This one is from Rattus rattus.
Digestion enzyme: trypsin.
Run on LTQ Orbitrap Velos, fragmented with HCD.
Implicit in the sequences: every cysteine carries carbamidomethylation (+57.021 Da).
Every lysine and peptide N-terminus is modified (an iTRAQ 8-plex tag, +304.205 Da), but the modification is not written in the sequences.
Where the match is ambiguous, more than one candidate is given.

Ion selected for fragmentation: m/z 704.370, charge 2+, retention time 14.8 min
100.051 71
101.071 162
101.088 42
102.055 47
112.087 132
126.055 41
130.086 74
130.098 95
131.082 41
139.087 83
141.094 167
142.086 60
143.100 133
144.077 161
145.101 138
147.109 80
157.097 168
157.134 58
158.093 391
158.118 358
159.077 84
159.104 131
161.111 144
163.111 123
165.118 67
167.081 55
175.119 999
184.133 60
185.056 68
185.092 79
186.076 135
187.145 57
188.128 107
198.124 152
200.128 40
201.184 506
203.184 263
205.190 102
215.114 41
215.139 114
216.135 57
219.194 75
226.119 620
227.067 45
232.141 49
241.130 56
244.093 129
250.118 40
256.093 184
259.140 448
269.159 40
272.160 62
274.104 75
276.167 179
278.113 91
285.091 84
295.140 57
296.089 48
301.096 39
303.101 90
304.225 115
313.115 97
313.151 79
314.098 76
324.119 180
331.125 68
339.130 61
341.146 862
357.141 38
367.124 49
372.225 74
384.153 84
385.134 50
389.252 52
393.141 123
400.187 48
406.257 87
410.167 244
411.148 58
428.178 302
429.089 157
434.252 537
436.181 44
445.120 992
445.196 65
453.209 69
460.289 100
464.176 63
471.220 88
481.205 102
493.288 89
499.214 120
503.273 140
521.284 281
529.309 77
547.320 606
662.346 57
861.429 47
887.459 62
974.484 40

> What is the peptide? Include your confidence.
ESPQDSAITR 99%

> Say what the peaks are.
175.119 → y1
276.167 → y2
389.252 → y3
460.289 → y4
547.320 → y5
662.346 → y6
887.459 → y8
974.484 → y9
434.252 → b1
521.284 → b2
861.429 → b5
158.093 → y1-NH3
259.140 → y2-NH3
372.225 → y3-NH3
529.309 → y5-H2O
503.273 → b2-H2O
406.257 → a1
493.288 → a2
256.093 → DSA-H2O internal
272.160 → SAI internal
274.104 → DSA internal
295.140 → SPQ-H2O internal
313.115 → QDS-H2O internal
313.151 → SPQ internal
331.125 → QDS internal
341.146 → PQD internal
428.178 → SPQD internal
499.214 → PQDSA internal
101.071 → imm(Q)
102.055 → imm(E)
112.087 → imm(R-NH3)

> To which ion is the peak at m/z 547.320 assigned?
The ion observed at m/z 547.320 is y5. It represents the last 5 residues (SAITR), charge 1+.

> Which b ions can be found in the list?
b1, b2 and b5.